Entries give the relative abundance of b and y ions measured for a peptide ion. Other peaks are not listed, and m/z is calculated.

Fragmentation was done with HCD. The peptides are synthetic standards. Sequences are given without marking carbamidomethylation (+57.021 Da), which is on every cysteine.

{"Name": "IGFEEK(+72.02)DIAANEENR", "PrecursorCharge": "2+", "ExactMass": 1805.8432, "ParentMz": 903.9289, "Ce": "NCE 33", "peaks": {"171.1128": [68, "b2"], "175.1190": [107, "y1"], "289.1619": [182, "y2"], "318.1812": [99, "b3"], "418.2045": [115, "y3"], "447.2238": [69, "b4"], "547.2471": [109, "y4"], "576.2664": [44, "b5"], "616.2993": [16, "y10++"], "661.2900": [305, "y5"], "732.3271": [506, "y6"], "776.3825": [42, "b6"], "803.3642": [999, "y7"], "891.4094": [129, "b7"], "916.4483": [469, "y8"], "1004.4935": [19, "b8"], "1031.4752": [802, "y9"], "1075.5306": [24, "b9"], "1231.5913": [424, "y10"], "1360.6339": [320, "y11"], "1489.6765": [130, "y12"], "1636.7449": [13, "y13"], "1693.7664": [43, "y14"]}}

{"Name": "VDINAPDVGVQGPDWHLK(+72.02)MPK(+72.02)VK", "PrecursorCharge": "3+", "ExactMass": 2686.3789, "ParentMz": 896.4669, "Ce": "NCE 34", "peaks": {"147.1128": [393, "y1"], "215.1026": [340, "b2"], "246.1812": [155, "y2"], "328.1867": [97, "b3"], "446.2973": [114, "y3"], "513.2667": [351, "b5"], "543.3501": [999, "y4"], "674.3906": [427, "y5"], "790.4187": [248, "y12++"], "874.5067": [208, "y6"], "881.4363": [120, "b9"], "932.4929": [247, "y15++"], "982.0271": [145, "y16++"], "987.5907": [270, "y7"], "1088.0670": [525, "y18++"], "1124.6497": [253, "y8"], "1522.8086": [167, "y11"], "1579.8301": [281, "y12"]}}

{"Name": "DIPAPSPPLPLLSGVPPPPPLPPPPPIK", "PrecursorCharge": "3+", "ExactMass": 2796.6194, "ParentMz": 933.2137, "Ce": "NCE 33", "peaks": {"147.1128": [555, "y1"], "229.1183": [242, "b2"], "260.1969": [140, "y2"], "326.1711": [293, "b3"], "357.2496": [162, "y3"], "373.2340": [187, "y7++"], "397.2082": [77, "b4"], "454.3024": [215, "y4"], "478.3024": [107, "y9++"], "526.8288": [999, "y10++"], "551.3552": [391, "y5"], "575.3552": [911, "y11++"], "623.8815": [868, "y12++"], "648.4079": [252, "y6"], "672.4079": [929, "y13++"], "745.4607": [840, "y7"], "888.4825": [150, "b9"], "955.5975": [320, "y9"], "1052.6503": [500, "y10"], "1149.7030": [839, "y11"], "1246.7559": [274, "y12"], "1343.8086": [377, "y13"], "1454.8253": [145, "b15"]}}

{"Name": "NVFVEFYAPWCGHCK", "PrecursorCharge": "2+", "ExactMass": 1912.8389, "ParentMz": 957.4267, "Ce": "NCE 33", "peaks": {"147.1128": [54, "y1"], "214.1186": [495, "b2"], "307.1435": [98, "y2"], "361.1870": [597, "b3"], "444.2024": [106, "y3"], "460.2554": [87, "b4"], "501.2238": [166, "y4"], "589.2980": [70, "b5"], "661.2545": [237, "y5"], "736.3665": [39, "b6"], "847.3338": [63, "y6"], "944.3865": [999, "y7"], "1015.4236": [341, "y8"], "1178.4869": [247, "y9"], "1325.5554": [265, "y10"], "1454.5980": [199, "y11"], "1553.6664": [127, "y12"]}}